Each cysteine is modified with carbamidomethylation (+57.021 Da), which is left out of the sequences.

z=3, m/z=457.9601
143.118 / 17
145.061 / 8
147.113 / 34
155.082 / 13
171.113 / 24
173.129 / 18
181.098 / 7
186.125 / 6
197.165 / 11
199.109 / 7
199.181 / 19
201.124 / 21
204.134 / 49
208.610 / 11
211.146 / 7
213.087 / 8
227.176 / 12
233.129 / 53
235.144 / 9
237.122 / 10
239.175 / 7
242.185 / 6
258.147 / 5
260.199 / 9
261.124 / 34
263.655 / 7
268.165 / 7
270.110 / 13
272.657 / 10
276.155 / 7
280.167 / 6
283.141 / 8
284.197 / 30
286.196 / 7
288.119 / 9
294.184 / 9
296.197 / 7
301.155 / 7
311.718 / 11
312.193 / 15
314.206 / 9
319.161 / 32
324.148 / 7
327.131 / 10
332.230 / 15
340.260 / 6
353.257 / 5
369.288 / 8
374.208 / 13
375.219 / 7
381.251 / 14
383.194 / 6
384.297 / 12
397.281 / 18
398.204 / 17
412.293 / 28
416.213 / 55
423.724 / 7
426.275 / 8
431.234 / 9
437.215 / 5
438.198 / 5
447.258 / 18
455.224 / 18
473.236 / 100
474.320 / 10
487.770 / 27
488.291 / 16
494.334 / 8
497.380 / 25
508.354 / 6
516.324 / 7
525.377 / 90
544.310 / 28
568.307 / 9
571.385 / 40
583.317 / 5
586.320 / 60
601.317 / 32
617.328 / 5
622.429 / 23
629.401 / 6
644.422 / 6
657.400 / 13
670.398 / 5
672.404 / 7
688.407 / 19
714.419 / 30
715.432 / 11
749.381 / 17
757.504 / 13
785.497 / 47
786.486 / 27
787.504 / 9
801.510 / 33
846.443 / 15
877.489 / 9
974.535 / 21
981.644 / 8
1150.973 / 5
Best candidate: VYKPSLLPTILK - 90%
Modifications: none; Formula: C67H114N14O16; Theoretical neutral mass: 1370.8537 Da; Explained intensity: 10%; Backbone bonds with an ion: 6 of 11; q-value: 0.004; Stretches of unproven order: V1-K3, S5-L6, P8-I10
Assigned peaks: y1 147.113; a2 235.144; y2 260.199; y5^2 286.196; b3-NH3 374.208; b4 488.291; y5 571.385; b6-H2O 670.398; b6 688.407; y9 981.644
Likely also present: KLGILPYLGPDGK, 3+, precursor 457.61. Ions: y2 204.134; b2 242.185; y3 319.161; b4 412.293; y5 473.236; b5 525.377; y6 586.320; b6 622.429; b7 785.497; y8 846.443

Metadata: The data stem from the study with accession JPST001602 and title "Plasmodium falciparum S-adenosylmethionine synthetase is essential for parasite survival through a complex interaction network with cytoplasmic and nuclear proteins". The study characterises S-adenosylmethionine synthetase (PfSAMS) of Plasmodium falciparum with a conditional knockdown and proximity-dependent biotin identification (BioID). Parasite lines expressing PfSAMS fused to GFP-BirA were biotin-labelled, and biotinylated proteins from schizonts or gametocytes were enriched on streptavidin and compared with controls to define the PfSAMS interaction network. Digestion: trypsin. Fragmented by HCD.